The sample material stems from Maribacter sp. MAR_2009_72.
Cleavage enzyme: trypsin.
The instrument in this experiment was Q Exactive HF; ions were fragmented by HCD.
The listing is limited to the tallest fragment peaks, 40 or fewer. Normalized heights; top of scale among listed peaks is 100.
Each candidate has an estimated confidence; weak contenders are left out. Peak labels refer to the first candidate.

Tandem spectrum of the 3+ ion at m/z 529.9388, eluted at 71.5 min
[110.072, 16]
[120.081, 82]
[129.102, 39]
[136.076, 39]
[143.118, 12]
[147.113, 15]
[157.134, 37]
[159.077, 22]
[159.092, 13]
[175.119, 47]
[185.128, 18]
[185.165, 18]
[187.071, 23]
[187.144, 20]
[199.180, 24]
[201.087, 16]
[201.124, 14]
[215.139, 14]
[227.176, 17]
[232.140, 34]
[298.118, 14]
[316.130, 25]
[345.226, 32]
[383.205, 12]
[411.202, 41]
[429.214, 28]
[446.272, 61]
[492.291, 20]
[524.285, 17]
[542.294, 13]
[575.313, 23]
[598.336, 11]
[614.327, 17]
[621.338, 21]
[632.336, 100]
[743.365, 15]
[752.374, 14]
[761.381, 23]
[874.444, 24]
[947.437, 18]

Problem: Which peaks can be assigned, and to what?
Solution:
  175.119 y1 +R
  232.140 y2 +G
  345.226 y3 +L
  446.272 y4 +T
  575.313 y5 +E
  632.336 y6 +G
  761.381 y7 +E
  947.437 y9 +DA
  316.130 b2 +EW
  429.214 b3 +L
  542.294 b4 +L
  614.327 y6-H2O
  743.365 y7-H2O
  298.118 b2-H2O
  411.202 b3-H2O
  524.285 b4-H2O
  159.077 internal DA-CO
  187.071 internal DA
  187.144 internal TL-CO
  199.180 internal LL-CO
  201.087 internal AE
  215.139 internal TL
  227.176 internal LL
  159.092 W immonium

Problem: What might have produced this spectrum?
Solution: EWLLVDAEGETLGR (prob. 0.99)

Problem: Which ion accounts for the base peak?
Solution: That's y6 at m/z 632.336, in other words the last 6 residues (GETLGR), charge 1+.